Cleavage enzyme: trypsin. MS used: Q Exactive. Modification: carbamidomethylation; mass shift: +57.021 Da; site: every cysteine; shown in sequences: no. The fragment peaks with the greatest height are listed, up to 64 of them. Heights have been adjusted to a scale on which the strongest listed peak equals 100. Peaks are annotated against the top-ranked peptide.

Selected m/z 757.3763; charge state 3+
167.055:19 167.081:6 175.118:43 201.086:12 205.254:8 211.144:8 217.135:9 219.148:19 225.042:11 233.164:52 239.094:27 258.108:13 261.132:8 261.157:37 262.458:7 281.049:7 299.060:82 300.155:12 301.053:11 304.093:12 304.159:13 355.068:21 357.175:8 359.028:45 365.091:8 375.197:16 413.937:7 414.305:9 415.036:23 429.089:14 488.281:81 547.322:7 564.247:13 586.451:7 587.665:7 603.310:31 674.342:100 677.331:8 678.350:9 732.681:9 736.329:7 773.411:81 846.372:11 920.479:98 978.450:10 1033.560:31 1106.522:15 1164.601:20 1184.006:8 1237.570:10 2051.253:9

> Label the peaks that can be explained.
674.34: y6
920.48: y8
773.41: y7
488.28: y4
233.16: a2
175.12: y1
261.16: b2
603.31: y5
1033.56: y9
1164.60: y10
375.20: y3
1106.52: b10
304.16: y2
258.11: EQ internal
564.25: b5
201.09: AE internal
304.09: MGD internal
300.16: ADL internal
978.45: b9
1237.57: b11
677.33: b6

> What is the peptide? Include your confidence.
LFMGDITAEQMLFVADLAER
Conf.: 99%